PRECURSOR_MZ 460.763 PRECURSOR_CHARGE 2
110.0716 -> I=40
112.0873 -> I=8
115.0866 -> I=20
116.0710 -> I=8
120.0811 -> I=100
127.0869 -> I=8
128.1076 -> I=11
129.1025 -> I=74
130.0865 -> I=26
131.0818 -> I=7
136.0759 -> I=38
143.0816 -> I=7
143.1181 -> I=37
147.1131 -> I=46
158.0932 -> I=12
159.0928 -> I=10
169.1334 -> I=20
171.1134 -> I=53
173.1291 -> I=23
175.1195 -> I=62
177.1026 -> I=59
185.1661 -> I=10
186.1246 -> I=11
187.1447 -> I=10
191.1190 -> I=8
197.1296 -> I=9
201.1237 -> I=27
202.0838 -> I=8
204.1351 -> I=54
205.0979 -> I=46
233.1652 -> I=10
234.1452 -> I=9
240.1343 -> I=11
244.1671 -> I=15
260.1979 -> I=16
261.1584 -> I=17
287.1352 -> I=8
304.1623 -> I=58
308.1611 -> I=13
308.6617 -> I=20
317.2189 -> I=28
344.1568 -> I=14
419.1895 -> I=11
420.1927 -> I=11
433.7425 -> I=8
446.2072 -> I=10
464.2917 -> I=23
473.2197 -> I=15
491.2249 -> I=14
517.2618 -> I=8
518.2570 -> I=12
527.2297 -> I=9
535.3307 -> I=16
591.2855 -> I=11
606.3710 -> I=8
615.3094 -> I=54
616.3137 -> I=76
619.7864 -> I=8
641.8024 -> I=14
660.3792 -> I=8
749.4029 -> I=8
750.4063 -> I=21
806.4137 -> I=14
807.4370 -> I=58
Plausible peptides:
1. LGGSAAFIGK [secure, 99%]
Explained intensity: 38%
Bonds covered: 8 of 9
Fragment ions:
120.0811	imm. F
129.1025	y1-H2O
807.4370	y9
204.1351	y2
171.1134	b2
147.1131	y1
143.1181	a2
317.2189	y3
130.0865	y1-NH3
464.2917	y4
750.4063	y8
535.3307	y5
186.1246	y2-H2O
287.1352	GSAA internal
606.3710	y6
202.0838	GGS internal

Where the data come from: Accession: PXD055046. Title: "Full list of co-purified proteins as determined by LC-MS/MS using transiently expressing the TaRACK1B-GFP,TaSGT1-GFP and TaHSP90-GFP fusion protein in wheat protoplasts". organism=Triticum aestivum. Sample details: material: protoplasts; genotype: transient expression of TaSGT1-GFP; treatment: bait TaSGT1-GFP; time: 16 h after transfection; extract: immunoprecipitation eluate. Digested with trypsin. Spectra were acquired by HCD fragmentation.